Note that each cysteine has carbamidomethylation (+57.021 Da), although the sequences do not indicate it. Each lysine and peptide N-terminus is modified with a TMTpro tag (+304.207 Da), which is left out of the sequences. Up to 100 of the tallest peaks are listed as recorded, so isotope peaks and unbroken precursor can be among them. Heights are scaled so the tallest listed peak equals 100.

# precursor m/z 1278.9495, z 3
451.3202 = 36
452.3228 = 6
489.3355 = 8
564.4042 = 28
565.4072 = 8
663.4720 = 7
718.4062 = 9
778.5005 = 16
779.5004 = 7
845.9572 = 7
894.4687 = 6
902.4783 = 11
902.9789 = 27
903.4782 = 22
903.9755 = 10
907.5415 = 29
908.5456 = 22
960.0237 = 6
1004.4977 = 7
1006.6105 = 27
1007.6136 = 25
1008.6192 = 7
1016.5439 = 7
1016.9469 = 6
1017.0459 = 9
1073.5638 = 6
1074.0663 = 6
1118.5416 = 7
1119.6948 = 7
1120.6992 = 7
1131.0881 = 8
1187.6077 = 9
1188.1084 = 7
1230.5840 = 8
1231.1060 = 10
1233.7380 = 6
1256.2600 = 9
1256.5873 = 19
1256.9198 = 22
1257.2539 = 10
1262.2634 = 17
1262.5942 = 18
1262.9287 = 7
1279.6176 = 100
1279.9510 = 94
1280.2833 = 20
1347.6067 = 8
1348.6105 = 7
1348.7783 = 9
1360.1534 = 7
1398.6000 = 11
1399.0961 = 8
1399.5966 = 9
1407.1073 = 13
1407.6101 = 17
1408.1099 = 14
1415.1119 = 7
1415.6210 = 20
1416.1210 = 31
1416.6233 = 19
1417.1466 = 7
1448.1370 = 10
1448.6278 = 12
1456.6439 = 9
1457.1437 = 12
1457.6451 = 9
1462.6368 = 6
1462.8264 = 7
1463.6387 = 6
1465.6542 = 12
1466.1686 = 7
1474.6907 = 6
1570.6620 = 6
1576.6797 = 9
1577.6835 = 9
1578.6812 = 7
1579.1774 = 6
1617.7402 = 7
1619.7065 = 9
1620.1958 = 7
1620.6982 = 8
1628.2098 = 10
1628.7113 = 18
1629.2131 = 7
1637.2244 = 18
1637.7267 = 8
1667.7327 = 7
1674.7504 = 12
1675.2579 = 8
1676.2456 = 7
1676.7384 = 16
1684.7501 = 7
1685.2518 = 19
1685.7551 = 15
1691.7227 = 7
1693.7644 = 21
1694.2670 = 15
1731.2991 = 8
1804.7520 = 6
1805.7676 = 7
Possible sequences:
1. AINDGNDNDNN(+0.98)NNNNINNNNNNIVEDVLK, high
2. AINDGNDNDNNN(+0.98)NNNINNNNNNIVEDVLK, very low
3. AINDGNDNDN(+0.98)NNNNNINNNNNNIVEDVLK, very low
Calculated monoisotopic mass: 3833.8298 Da
Precursor error: -0.8 ppm
Intensity explained: 26%
Protein match: 26S proteasome regulatory subunit RPN2, putative (PF3D7_1466300, Q8IKH3)
Neutral mass: 3833.827 Da
Peak labels (top candidate): 451.3202 y1, 907.5415 y5, 564.4042 y2, 1006.6105 y6, 1007.6136 y6 M+1, 908.5456 y5 M+1, 778.5005 y4, 902.4783 y13++, 1576.6797 b12, 1577.6835 b12 M+1, 718.4062 b4, 489.3355 b2, 565.4072 y2 M+1, 1347.6067 b10, 1120.6992 y7 M+1, 663.4720 y3, 779.5004 y4 M+1, 1118.5416 b8, 1119.6948 y7, 1008.6192 y6 M+2, 1004.4977 b7, 1805.7676 b14 M+1, 1348.6105 b10 M+1, 1578.6812 b12 M+2, 1463.6387 b11 M+1, 452.3228 y1 M+1, 1233.7380 y8, 1804.7520 b14, 1462.6368 b11

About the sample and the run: The sample under study is from Plasmodium falciparum 3D7. Proteolytic enzyme: trypsin. MS/MS on Orbitrap Eclipse, fragmentation by CID.